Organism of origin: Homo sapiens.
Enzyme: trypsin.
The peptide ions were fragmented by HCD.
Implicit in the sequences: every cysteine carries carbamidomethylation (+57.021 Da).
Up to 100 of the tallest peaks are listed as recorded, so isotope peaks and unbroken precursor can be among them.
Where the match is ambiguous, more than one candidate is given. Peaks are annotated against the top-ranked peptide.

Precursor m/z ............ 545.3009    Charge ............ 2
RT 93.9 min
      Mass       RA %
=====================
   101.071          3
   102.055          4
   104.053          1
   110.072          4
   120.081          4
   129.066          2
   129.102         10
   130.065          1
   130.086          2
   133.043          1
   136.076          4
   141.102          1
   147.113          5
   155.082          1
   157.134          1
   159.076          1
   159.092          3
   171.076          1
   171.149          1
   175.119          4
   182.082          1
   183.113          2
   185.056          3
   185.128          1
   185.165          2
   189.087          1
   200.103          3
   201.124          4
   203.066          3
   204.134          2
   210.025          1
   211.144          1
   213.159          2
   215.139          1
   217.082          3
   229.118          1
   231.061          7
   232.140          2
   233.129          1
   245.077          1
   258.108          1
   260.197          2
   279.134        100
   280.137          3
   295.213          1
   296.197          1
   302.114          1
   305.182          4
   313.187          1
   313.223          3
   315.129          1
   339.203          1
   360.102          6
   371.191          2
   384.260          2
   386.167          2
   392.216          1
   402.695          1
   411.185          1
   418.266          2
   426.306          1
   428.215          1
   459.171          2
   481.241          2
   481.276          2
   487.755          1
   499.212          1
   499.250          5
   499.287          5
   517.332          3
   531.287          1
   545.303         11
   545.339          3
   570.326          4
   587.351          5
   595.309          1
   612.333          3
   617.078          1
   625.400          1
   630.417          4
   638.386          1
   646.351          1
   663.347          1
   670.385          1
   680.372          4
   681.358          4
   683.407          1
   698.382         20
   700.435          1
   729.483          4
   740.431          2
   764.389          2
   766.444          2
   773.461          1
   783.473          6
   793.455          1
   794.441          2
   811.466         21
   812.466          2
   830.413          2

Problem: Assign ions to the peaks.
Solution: immonium Q 101.071 | immonium Y 136.076 | int. AL-CO 157.134 | y1 182.082 | b2-NH3 183.113 | int. AL 185.128 | int. AQ 200.103 | int. IP 211.144 | int. ADA 258.108 | y2 279.134 | y2 13C 280.137 | b3-H2O 295.213 | b3-NH3 296.197 | int. AQI 313.187 | b3 313.223 | int. DAQ 315.129 | int. QIP 339.203 | int. ALAD 371.191 | b4 384.260 | int. ADAQ 386.167 | y3 392.216 | int. DAQI 428.215 | b5-H2O 481.276 | b5 499.287 | prec^2+ 545.303 | b6 570.326 | a7 670.385 | b7-H2O 680.372 | b7-NH3 681.358 | b7 698.382 | a8 783.473 | b8-H2O 793.455 | b8-NH3 794.441 | b8 811.466 | b8 13C 812.466

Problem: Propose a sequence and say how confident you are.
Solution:
1) KALADAQIPY, confident

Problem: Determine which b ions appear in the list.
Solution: b3, b4, b5, b6, b7 and b8.